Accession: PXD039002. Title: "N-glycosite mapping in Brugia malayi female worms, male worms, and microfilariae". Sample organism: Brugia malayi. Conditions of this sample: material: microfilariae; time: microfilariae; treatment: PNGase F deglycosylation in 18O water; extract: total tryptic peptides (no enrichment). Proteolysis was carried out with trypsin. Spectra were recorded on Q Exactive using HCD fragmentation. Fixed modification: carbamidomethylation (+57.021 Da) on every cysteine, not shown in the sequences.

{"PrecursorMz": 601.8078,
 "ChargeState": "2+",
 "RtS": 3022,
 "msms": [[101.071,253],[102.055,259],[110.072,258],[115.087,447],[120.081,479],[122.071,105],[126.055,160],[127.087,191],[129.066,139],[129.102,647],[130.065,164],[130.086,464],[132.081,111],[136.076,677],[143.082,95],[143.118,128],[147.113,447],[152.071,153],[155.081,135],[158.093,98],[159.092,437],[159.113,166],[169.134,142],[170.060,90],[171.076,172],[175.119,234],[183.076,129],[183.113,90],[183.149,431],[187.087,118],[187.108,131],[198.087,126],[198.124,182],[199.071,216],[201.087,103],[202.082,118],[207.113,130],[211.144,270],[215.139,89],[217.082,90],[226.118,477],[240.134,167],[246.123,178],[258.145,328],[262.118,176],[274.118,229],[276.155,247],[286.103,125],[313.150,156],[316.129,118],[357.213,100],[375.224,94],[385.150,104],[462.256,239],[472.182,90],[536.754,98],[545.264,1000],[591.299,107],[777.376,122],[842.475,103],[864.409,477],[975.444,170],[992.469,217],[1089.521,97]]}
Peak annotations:
147.113	y1
276.155	y2
375.224	y3
462.256	y4
591.299	y5
777.376	y6
864.409	y7
992.469	y8
1089.521	y9
545.264	y9²⁺
211.144	b2
129.102	y1-H2O
130.086	y1-NH3
258.145	y2-H2O
357.213	y3-H2O
975.444	y8-NH3
536.754	y9-NH3²⁺
183.149	a2
313.150	PQS internal
101.071	imm Q
102.055	imm E
159.092	imm W
Proposed sequence: LPQSWESVEK
Confidence: 99%
Elemental formula: C54H83N13O18
Calculated monoisotopic mass: 1201.5979 Da
Precursor mass error: +2.6 ppm
Share of listed intensity explained: 47%
Neutral mass: 1201.601 Da
Stretches of unproven order: none